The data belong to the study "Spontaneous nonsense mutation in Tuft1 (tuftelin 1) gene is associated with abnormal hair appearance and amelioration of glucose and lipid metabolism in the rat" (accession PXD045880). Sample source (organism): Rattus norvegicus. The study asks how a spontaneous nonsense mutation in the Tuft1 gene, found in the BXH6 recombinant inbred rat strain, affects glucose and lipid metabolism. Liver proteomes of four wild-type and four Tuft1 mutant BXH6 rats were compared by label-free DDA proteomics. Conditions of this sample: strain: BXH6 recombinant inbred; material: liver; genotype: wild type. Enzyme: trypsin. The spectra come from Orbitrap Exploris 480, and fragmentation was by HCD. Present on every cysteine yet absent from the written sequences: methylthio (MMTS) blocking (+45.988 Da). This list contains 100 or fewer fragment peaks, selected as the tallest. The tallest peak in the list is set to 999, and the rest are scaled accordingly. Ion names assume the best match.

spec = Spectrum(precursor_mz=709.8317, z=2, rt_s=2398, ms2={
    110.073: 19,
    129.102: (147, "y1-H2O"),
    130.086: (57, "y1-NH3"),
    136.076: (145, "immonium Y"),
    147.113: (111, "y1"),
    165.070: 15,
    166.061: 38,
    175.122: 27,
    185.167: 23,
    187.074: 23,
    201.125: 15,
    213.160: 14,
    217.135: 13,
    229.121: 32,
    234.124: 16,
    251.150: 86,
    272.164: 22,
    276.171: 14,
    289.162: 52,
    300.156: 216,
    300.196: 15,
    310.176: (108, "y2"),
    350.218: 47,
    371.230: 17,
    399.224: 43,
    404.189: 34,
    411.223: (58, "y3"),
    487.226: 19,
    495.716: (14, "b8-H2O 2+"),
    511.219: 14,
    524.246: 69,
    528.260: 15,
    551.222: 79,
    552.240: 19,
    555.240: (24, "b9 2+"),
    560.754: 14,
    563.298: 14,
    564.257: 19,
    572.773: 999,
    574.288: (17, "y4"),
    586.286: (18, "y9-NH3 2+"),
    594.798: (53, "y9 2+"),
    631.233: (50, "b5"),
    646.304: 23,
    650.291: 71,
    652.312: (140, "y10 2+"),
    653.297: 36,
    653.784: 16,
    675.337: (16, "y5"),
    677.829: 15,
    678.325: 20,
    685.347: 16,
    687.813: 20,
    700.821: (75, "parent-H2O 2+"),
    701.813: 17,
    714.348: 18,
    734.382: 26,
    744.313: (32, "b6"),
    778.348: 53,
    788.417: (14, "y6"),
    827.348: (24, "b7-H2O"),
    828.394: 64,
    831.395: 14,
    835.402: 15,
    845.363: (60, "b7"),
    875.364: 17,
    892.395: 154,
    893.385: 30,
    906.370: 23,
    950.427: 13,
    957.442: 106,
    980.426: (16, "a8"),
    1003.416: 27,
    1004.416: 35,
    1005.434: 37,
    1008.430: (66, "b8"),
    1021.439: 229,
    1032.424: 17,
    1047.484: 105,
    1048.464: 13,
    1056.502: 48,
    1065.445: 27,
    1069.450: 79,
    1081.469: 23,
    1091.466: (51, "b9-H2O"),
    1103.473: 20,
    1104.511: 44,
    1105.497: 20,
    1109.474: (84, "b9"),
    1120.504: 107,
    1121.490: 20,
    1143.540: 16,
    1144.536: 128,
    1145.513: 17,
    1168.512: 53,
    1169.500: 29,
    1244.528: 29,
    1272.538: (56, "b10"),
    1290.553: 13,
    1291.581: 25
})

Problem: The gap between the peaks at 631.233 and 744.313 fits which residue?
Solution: Subtraction gives 113.080, which matches the residue mass of leucine or isoleucine (L/I) (113.084).

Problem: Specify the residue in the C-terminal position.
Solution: K, lysine.

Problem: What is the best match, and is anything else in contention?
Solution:
1. DDREDITYTYK: 99%
Likely also present: ADIVENQVM[Oxidation]DNR (2+, m/z 710.33): y2 289.162, b3 300.156, b4 399.224, y3 404.189, y4 551.222, y5 650.291, y6 778.348, y7 892.395, y8 1021.439, y9 1120.504